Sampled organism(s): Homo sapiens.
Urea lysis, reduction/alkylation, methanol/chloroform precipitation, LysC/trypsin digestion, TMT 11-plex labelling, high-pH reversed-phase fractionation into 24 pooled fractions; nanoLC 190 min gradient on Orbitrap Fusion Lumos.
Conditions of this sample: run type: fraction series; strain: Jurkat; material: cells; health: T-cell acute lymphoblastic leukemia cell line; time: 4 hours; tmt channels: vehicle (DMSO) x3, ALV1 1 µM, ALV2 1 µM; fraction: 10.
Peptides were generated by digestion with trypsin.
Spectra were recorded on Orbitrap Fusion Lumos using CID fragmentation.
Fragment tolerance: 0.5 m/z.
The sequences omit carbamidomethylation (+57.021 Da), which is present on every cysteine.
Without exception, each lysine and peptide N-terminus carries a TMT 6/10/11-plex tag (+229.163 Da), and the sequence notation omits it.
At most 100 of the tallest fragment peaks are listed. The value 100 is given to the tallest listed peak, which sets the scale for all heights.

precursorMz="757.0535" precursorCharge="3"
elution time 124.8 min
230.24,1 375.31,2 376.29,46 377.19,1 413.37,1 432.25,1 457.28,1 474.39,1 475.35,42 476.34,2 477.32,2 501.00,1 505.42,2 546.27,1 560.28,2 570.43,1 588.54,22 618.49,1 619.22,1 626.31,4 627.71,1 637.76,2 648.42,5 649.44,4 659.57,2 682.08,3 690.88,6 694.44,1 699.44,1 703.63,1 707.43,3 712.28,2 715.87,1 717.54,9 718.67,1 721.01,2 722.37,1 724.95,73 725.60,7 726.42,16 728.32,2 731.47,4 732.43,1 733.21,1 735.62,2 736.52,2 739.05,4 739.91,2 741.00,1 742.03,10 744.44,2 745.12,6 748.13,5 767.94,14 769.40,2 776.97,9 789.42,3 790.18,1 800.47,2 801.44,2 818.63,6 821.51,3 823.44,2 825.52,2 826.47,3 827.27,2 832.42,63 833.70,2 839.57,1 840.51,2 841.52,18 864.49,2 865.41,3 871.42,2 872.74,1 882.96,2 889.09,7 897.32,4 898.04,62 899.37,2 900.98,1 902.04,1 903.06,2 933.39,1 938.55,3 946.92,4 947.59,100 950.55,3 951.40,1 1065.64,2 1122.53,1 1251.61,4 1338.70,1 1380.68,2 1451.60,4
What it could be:
1. MAQFNEDGEEATELVK, very high
Share of listed intensity explained: 79%
Bond coverage: 10 of 15
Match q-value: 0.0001
Taxon: Homo sapiens
Neutral mass: 2268.139 Da
Order not shown by the fragments: M1-F4, D7-E9
Labelled peaks: {"y1": 376.29, "y1 isotope": 377.19, "y2": 475.35, "y2 isotope": 476.34, "y3": 588.54, "b9 2+": 626.31, "b10 2+": 690.88, "b4": 707.43, "y4": 717.54, "y4 isotope": 718.67, "y11 2+": 724.95, "b11 2+": 726.42, "b12-H2O 2+": 767.94, "b12 2+": 776.97, "y5-H2O": 800.47, "y5-NH3": 801.44, "y5": 818.63, "b5": 821.51, "b13-H2O 2+": 832.42, "b13 2+": 841.52, "b14-H2O 2+": 889.09, "b14 2+": 898.04, "b15-H2O 2+": 938.55, "b15 2+": 947.59, "b6": 950.55, "b6 isotope": 951.40, "b9": 1251.61, "b10": 1380.68, "b11": 1451.60}